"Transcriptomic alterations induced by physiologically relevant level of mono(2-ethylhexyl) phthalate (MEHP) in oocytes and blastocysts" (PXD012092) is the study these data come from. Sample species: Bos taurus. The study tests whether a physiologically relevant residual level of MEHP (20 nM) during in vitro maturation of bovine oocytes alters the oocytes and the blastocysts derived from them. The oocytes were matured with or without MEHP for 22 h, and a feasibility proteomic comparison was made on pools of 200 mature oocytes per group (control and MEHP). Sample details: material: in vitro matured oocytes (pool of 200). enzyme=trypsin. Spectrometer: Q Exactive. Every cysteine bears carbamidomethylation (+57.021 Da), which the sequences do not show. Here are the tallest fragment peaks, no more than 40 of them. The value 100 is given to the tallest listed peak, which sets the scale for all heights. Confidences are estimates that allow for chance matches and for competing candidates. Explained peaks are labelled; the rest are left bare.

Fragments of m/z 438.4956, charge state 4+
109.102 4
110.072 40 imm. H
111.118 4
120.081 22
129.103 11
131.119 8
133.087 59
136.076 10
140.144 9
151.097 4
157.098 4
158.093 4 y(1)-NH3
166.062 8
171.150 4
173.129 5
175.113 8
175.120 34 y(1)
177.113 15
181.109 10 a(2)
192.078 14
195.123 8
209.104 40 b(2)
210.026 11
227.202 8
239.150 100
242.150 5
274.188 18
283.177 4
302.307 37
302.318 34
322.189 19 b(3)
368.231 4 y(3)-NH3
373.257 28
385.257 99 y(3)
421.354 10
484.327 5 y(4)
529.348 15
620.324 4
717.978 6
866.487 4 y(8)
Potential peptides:
* AHLQAQVHTGSHVPLR: strong
PTMs: none | Chemical formula: C76H123N27O21 | Theoretical neutral mass: 1749.9387 Da | Mass error: +8.3 ppm | Intensity explained: 35% | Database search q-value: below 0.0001 | Protein match: Zona pellucida sperm-binding protein 3 (ZP3, P48830) | Location: 195-210 | Residues the ladder does not order: A1-H2, Q4-H8, T9-H12, P14-L15